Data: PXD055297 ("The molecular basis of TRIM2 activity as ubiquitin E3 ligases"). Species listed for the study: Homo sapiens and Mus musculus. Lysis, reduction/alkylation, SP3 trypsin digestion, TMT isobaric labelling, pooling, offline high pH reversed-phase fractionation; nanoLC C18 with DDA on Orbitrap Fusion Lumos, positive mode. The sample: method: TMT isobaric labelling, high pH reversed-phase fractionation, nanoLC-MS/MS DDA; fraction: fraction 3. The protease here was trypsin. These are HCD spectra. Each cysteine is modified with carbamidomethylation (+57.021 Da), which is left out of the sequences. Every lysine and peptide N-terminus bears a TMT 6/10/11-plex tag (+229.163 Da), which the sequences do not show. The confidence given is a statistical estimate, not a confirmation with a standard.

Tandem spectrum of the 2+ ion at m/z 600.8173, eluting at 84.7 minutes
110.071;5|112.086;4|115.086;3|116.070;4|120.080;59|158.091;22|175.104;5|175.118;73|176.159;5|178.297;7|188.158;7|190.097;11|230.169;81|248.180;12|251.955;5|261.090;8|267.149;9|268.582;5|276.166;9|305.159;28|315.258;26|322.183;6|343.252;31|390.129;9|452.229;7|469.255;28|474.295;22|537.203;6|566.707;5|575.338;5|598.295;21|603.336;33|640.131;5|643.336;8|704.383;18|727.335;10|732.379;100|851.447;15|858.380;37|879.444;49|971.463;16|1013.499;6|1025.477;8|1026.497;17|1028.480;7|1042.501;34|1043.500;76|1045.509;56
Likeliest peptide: LMEEFFR, very likely; alternatively IMEEFFR, long shot
Mods: only the fixed ones; Precursor mass error: -0.9 ppm; Cleavages seen: 6 of 6; Order taken from the database: none
Fragment matches, assuming the first: R-NH3 immonium = 112.086, F immonium = 120.080, y1-NH3 = 158.091, y1 = 175.118, cleaved tag = 230.169, int. ME = 261.090, y2-NH3 = 305.159, a1 = 315.258, y2 = 322.183, b1 = 343.252, int. MEE = 390.129, y3-NH3 = 452.229, y3 = 469.255, b2 = 474.295, int. MEEF = 537.203, a3 = 575.338, y4 = 598.295, b3 = 603.336, a4 = 704.383, y5 = 727.335, b4 = 732.379, a5 = 851.447, y6 = 858.380, b5 = 879.444, b6 = 1026.497